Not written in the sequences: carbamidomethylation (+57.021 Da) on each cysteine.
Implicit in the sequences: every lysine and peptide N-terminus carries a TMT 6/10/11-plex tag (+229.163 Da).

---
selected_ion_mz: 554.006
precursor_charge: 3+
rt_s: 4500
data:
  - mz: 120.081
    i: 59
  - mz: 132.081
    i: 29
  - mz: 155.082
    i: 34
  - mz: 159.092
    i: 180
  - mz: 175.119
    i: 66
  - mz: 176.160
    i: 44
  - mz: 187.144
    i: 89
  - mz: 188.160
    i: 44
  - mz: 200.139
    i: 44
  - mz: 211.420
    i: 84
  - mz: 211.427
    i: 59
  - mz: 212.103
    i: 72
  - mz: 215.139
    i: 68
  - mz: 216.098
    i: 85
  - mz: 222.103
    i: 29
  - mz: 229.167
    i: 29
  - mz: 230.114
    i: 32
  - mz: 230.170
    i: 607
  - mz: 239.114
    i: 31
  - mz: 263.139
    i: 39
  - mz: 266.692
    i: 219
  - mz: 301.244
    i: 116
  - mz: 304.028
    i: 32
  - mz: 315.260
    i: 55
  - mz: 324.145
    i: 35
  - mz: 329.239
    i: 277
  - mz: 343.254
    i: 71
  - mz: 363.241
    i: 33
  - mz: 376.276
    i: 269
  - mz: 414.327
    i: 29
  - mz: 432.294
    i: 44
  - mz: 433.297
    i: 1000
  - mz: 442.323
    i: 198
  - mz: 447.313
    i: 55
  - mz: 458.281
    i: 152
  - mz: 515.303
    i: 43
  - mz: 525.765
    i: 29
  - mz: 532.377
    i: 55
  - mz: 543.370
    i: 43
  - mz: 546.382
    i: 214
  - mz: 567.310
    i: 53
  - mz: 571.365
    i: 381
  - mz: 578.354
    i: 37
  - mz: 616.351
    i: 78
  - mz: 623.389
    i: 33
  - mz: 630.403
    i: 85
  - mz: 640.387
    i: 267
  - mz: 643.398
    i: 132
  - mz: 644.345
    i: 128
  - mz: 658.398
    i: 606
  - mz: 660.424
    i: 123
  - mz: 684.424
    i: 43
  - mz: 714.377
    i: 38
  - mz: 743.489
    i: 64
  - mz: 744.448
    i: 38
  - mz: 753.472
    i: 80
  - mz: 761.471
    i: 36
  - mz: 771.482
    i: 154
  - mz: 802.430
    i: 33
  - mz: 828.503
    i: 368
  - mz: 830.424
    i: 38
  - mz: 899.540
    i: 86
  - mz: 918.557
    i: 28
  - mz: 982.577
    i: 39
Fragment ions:
  376.276 y1
  433.297 y2
  546.382 y3
  660.424 y4
  761.471 y5
  329.239 b1
  442.323 b2
  571.365 b3
  658.398 b4
  771.482 b5
  828.503 b6
  899.540 b7
  643.398 y4-17
  744.448 y5-17
  640.387 b4-18
  753.472 b5-18
  982.577 b8-18
  301.244 a1
  414.327 a2
  543.370 a3
  630.403 a4
  743.489 a5
  212.103 int GAT-18
  216.098 int TN
  230.114 int GAT
  230.170 cleaved tag
Leading candidate: VIESLGATNLGK - 99%
Mods: only the fixed ones; Formula: C68[13C]8H132N16[15N]2O22; Cleavages seen: 11 of 11; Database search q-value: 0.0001; Source protein: Glycine N-acyltransferase-like protein Keg1 (Keg1, Q9DCY0); Residues: 113-124

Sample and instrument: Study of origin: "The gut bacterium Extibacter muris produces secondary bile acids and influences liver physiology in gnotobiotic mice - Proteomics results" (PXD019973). Biological source: Mus musculus. Sample details: material: liver. Peptides were generated by digestion with trypsin. Instrument of acquisition: Q Exactive HF.